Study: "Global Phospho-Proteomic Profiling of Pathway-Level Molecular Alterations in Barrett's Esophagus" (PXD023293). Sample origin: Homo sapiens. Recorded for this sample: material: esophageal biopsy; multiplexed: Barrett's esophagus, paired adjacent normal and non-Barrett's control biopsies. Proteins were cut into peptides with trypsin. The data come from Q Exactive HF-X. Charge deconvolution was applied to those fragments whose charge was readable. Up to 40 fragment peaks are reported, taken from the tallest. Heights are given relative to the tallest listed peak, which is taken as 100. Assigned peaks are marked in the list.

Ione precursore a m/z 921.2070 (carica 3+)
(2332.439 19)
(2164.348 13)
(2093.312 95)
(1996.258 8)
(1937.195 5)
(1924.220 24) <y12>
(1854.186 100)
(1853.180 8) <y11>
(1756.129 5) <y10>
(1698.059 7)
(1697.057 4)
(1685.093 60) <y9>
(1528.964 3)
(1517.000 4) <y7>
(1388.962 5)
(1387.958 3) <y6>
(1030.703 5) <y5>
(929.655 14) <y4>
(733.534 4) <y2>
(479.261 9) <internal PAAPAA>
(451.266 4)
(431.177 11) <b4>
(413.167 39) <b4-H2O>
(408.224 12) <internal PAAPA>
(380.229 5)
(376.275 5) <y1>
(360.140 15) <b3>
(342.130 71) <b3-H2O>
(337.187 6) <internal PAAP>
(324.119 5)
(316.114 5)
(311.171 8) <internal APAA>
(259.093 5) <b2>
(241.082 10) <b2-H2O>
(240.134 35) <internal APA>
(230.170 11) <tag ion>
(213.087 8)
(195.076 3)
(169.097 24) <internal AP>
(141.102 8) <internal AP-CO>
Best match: [+42.0106]-SETAPAAPAAPAPAEK[+229.1629]TPVK[+229.1629]K[+229.1629], probability 0.99
Theoretical neutral mass: 2760.5994 Da | Intensity explained: 58% | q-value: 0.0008 | Source protein: Histone H1.4 (H1-4, P10412) | Protein positions: 2-22 | Order taken from the database: S1-E2, P5-A9, P13-A14, P18-V19